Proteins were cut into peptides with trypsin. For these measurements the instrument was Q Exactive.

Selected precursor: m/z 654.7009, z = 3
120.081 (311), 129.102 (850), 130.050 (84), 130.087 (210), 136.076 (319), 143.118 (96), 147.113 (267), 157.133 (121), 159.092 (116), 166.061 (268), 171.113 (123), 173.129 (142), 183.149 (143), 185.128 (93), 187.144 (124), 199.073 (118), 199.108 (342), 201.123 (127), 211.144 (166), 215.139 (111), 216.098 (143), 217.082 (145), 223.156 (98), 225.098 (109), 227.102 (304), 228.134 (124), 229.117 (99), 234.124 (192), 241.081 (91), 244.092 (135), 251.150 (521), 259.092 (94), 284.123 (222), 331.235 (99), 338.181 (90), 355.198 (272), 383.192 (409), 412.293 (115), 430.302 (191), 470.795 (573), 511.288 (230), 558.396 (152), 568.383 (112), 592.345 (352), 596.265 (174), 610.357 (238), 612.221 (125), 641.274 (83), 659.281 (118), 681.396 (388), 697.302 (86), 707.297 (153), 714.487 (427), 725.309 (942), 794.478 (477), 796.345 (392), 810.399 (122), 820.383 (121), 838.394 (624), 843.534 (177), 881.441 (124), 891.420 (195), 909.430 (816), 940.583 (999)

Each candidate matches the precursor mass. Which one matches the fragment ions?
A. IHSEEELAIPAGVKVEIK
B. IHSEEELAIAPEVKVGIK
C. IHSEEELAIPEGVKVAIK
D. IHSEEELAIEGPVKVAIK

C (IHSEEELAIPEGVKVAIK).

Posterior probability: 0.99
Assignments: 940.58 [y9], 725.31 [b6], 129.10 [y1-H2O], 909.43 [b8], 838.39 [b7], 470.80 [y9++], 251.15 [b2], 714.49 [y7], 383.19 [int. PEGV], 199.11 [int. PE-CO], 227.10 [int. PE], 147.11 [y1], 610.36 [int. PEGVKV], 511.29 [int. PEGVK], 284.12 [int. PEG], 130.09 [y1-NH3], 891.42 [b8-H2O], 430.30 [y4], 843.53 [y8], 596.27 [b5], 211.14 [int. IP], 707.30 [b6-H2O], 558.40 [y5], 217.08 [int. SE], 183.15 [int. IP-CO], 881.44 [a8], 171.11 [int. VA], 810.40 [a7], 157.13 [int. LA-CO], 820.38 [b7-H2O], 199.07 [int. SE-H2O], 412.29 [y4-H2O], 225.10 [int. HS], 331.24 [y3], 223.16 [a2], 143.12 [int. VA-CO], 259.09 [int. EE], 185.13 [int. LA], 241.08 [int. EE-H2O], 338.18 [b3]